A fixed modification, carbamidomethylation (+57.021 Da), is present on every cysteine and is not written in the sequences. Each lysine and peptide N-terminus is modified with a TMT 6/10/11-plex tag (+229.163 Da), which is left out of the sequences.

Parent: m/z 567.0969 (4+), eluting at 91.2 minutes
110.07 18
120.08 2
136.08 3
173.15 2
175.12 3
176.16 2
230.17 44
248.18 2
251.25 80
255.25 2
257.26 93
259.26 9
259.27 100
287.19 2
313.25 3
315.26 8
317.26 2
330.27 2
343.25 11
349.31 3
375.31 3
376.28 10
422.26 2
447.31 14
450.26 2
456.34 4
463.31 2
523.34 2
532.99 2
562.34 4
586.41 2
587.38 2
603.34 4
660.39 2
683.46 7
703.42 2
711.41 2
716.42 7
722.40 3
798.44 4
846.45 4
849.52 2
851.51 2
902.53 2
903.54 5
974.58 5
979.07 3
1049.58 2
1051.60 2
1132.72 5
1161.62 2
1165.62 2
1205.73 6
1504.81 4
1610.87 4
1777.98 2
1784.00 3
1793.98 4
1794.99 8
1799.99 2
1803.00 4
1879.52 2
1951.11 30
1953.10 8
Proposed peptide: ILMKDEASKDAK
Match probability: 0.90
Close rivals: none in contention
Modifications: only the fixed ones
Formula: C89[13C]16H181N19[15N]4O28S
Theoretical neutral mass: 2264.3585 Da
Share of listed intensity explained: 16%
Bond coverage: 6 of 11
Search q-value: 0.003
Protein match: CYRIA/CYRIB Rac1 binding domain-containing protein (MGAL_10B050588, A0A8B6FTK4)
Location: 7-18
Order not shown by the fragments: K4-K9
Fragment annotation:
- y1+, 376.28
- y2+, 447.31
- y3+, 562.34
- b1+, 343.25
- b2+, 456.34
- b3+, 587.38
- a1+, 315.26
- intact tag, 230.17

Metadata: The biological material was derived from Mytilus galloprovincialis. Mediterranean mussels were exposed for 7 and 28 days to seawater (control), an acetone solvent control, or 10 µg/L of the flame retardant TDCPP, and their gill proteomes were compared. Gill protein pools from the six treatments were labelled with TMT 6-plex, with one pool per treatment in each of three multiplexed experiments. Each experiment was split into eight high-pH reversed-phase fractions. Sample details: run type: fraction series; material: gills; mixed conditions: control, solvent control (acetone) and TDCPP 10 µg/L at 7 and 28 days; extract: high pH reversed-phase peptide fraction; fraction: fraction 6. Peptides were generated by digestion with trypsin. Recorded on LTQ Orbitrap Elite.